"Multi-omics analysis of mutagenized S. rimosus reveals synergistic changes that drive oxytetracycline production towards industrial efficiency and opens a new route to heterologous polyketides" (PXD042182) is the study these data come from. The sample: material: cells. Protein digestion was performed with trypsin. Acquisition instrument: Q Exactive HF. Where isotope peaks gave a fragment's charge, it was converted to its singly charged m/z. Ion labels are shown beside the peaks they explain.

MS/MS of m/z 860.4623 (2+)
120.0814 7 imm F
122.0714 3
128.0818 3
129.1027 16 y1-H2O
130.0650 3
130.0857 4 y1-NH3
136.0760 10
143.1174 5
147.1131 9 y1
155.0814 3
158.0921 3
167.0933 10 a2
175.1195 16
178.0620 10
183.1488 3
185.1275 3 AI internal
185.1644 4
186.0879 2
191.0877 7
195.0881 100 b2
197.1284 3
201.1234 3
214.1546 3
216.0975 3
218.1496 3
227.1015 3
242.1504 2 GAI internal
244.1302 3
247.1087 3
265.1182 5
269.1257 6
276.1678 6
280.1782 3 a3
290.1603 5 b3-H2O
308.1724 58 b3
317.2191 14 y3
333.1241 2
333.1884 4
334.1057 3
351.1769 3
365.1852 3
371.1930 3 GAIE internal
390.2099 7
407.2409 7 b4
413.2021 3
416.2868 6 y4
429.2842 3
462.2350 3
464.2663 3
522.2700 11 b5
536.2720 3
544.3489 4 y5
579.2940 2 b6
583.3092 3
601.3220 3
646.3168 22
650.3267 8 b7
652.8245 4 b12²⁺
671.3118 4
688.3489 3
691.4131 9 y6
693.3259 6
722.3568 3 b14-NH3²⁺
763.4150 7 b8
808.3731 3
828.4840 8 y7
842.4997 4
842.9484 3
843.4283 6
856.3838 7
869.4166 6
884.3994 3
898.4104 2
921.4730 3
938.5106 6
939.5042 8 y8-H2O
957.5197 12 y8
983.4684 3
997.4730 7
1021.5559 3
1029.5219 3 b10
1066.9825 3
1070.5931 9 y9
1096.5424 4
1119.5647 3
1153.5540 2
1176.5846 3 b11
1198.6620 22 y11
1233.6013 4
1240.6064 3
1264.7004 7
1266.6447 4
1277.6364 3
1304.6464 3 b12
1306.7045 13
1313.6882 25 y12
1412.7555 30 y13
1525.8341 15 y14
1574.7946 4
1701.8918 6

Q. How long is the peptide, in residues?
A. The peptide is 16 residues long.

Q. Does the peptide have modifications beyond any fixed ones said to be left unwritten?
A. No, none.

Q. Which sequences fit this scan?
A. GHIVDGAIEHFQVGLK 99%

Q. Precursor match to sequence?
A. Compared with the calculated m/z (860.4625), the error amounts to -0.2 ppm.